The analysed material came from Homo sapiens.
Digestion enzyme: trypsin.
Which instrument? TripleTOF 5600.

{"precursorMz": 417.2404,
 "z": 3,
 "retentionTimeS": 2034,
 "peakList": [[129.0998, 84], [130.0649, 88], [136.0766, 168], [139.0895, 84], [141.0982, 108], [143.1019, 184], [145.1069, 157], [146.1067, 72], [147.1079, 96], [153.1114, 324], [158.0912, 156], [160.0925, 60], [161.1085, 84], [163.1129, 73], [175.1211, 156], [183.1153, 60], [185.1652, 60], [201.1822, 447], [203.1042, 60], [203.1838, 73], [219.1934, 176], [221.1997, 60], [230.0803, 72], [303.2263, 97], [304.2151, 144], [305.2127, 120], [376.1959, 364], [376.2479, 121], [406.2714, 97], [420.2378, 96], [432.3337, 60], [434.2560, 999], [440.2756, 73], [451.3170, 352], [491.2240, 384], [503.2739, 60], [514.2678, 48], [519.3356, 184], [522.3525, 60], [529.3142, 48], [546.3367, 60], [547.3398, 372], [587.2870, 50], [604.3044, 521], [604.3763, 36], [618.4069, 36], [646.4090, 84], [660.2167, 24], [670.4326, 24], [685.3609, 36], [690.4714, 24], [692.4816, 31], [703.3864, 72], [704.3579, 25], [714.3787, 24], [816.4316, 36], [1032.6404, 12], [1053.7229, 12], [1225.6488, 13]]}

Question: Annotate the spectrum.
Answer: 175.1211 y1 +R, 376.1959 y3 +NS, 491.2240 y4 +D, 604.3044 y5 +L, 703.3864 y6 +V, 434.2560 b1 +[+304.2054]-E, 547.3398 b2 +L, 646.4090 b3 +V, 158.0912 y1-NH3, 587.2870 y5-NH3, 685.3609 y6-H2O, 618.4069 a3, 230.0803 internal DN, 305.2127 whole tag

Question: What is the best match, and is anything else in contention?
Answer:
1. [+304.2054]-ELVLDNSR | secure